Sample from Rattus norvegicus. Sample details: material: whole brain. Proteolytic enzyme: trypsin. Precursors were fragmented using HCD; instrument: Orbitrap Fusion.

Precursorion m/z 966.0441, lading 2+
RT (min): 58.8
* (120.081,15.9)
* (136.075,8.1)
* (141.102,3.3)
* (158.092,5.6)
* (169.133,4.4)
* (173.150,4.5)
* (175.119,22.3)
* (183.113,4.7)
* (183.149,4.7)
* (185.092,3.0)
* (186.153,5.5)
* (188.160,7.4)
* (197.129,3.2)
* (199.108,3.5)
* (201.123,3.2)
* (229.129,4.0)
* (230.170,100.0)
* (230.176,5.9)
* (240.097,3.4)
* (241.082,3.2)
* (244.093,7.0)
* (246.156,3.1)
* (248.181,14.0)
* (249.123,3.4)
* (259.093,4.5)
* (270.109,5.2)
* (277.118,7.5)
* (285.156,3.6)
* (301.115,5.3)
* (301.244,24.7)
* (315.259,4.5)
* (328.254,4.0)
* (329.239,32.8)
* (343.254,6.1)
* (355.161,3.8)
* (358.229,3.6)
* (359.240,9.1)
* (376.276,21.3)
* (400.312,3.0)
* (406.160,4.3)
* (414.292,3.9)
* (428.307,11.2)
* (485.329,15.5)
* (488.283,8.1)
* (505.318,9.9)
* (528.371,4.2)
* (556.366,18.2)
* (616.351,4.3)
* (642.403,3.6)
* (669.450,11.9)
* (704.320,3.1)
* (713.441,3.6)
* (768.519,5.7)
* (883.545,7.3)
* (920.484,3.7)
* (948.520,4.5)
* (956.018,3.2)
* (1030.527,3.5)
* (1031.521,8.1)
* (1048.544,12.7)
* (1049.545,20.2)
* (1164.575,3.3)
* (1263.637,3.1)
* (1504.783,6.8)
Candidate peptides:
1) (+229.16)-VVGALVDQGVFEELAR: near certain
Elemental formula: C84[13C]4H144N21[15N]O26; Calculated mass: 1930.0727 Da; Mass error: +0.5 ppm; Species: Rattus norvegicus; Measured neutral mass: 1930.074 Da
Annotation:
| m/z | ion |
|---|---|
| 120.081 | Imm-F |
| 158.092 | y1-NH3 |
| 175.119 | y1 |
| 229.129 | y2-NH3 |
| 230.170 | whole tag |
| 241.082 | int. EE-H2O |
| 244.093 | int. DQ |
| 246.156 | y2 |
| 249.123 | int. FE-CO |
| 259.093 | int. EE |
| 277.118 | int. FE |
| 285.156 | int. QGV |
| 301.115 | int. DQG |
| 301.244 | a1 |
| 329.239 | b1 |
| 359.240 | y3 |
| 400.312 | a2 |
| 406.160 | int. FEE |
| 428.307 | b2 |
| 485.329 | b3 |
| 488.283 | y4 |
| 528.371 | a4 |
| 556.366 | b4 |
| 669.450 | b5 |
| 768.519 | b6 |
| 883.545 | b7 |
| 920.484 | y8 |
| 1030.527 | y9-H2O |
| 1031.521 | y9-NH3 |
| 1048.544 | y9 |